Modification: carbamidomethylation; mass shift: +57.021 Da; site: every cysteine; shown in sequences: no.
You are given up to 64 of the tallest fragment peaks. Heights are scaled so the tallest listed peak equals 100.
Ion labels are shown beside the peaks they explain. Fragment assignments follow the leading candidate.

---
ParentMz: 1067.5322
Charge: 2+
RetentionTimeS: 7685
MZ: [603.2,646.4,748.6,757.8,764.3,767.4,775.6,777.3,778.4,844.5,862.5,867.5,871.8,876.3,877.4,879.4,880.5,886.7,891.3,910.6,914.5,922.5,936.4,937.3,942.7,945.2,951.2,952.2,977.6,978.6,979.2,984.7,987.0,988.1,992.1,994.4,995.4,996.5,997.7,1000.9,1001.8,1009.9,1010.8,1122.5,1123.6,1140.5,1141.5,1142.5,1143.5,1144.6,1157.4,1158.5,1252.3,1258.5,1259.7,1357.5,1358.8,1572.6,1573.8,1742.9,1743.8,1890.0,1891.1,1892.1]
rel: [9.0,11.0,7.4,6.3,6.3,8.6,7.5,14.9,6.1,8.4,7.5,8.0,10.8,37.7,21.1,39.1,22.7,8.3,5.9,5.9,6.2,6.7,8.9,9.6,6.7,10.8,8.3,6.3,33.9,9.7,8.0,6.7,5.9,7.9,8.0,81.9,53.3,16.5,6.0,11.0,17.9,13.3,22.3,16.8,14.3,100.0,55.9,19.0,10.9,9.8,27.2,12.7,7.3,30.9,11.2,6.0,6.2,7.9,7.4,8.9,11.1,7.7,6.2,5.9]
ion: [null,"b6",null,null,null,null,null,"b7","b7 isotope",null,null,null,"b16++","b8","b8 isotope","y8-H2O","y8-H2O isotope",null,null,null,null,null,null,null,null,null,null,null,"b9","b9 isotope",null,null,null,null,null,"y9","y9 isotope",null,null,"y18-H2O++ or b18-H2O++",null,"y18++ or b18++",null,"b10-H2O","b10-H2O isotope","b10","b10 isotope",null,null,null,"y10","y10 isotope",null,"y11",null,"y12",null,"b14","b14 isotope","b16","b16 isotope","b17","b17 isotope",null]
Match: DKLAAFMVTYPSTFGIFEP, probability 99%
Modified residues: none; Chemical formula: C102H148N20O28S; Theoretical neutral mass: 2133.0493 Da; Error: +0.3 ppm; Bond coverage: 8 of 18; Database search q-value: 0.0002; Organism: Schizosaccharomyces pombe; Precursor neutral mass: 2133.050 Da; Stretches of unproven order: D1-F6, P11-F14, G15-I16, E18-P19

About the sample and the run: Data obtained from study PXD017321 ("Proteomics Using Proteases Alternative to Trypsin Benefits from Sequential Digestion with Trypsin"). Organism of origin: Schizosaccharomyces pombe OY26. Experimental condition: strain: oy26; material: whole cell lysate; extract: in-gel digest with AspN. Proteins were digested with Asp-N. Measured on LTQ Orbitrap Elite (CID). The fragment scans are low resolution (about ±0.5 m/z).